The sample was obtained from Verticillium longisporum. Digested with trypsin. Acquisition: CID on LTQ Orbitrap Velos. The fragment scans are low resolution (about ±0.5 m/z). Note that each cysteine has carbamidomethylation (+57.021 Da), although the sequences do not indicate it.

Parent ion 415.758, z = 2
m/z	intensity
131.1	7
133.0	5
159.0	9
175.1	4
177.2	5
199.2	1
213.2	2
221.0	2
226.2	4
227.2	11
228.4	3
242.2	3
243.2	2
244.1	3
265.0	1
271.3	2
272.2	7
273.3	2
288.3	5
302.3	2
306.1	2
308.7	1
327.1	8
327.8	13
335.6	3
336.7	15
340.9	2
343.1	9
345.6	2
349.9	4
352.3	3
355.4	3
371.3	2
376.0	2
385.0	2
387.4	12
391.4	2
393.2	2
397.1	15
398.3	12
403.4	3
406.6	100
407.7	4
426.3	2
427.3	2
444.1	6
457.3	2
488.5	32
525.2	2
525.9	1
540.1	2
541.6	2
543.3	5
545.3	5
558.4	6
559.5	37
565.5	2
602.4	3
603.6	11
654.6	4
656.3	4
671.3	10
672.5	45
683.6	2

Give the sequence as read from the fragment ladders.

Charge 2+ and m/z 415.758 put the neutral mass of the precursor at 829.501 Da.

y ions read from the C-terminal end; the starting point is water plus a proton (19.018):
y1 175.1: +156.1 = R
y2 288.3: +113.2 = L/I
y3 387.4: +99.1 = V
y4 488.5: +101.1 = T
y5 559.5: +71.0 = A
y6 672.5: +113.0 = L/I
What remains between the final y ion and the whole peptide (MH+)? 158.0 = tentatively A + S, or G + T, order unknown

In the b series, reading runs from the N-terminus and begins at a proton (1.007):
b2 159.0: +158.0 = tentatively A + S, or G + T, order unknown
b3 272.2: +113.2 = L/I
b4 343.1: +70.9 = A
b6 543.3: +200.2 = tentatively A + E, or L/I + S, or T + V, order unknown
b7 656.3: +113.0 = L/I
What is left from the last b ion to MH+ less water: 156.2 = R

What the steps support is (158.0 Da)LATVLR; they leave the rest open. Mass does not tell L from I, so L stands for either.

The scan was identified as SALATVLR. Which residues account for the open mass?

- SA: calculated 158.069, observed 158.0
The peptide's calculated mass is 829.502 Da.

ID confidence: 0.99
Assigned peaks: {"175.1": "y_1", "288.3": "y_2", "387.4": "y_3", "488.5": "y_4", "559.5": "y_5", "672.5": "y_6", "336.7": "y_6++", "159.0": "b_2", "272.2": "b_3", "343.1": "b_4", "543.3": "b_6", "656.3": "b_7", "327.8": "y_6-H2O++", "426.3": "b_5-H2O", "131.1": "a_2", "406.6": "parent-H2O++"}